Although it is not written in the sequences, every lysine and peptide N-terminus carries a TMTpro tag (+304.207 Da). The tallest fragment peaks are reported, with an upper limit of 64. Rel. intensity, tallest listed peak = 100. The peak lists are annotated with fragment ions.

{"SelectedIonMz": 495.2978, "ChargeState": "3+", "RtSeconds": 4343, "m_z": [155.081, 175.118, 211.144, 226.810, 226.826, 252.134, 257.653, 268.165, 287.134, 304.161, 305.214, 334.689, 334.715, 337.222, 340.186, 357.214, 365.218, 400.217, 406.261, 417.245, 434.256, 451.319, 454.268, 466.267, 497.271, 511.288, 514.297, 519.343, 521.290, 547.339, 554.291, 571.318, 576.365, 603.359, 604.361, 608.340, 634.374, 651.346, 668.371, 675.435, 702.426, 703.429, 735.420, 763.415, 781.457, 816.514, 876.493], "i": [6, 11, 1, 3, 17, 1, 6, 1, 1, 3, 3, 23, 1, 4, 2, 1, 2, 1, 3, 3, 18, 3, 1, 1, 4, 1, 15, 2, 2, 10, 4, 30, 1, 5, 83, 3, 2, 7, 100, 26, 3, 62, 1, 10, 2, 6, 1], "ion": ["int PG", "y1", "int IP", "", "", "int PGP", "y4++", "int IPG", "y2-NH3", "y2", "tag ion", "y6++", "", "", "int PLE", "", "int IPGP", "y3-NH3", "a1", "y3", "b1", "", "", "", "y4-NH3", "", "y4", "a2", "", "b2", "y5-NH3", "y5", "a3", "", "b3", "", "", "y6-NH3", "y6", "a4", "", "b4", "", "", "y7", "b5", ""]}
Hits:
1. EIGVIPGPLER | near certain, 99%
Mods: only the fixed ones
Monoisotopic mass: 1482.8731 Da
Mass error: -1.0 ppm
Bond coverage: 10 of 10
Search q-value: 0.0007
Neutral mass: 1482.872 Da

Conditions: The peptides come from proteins digested with trypsin. For these measurements the instrument was Orbitrap Fusion Lumos.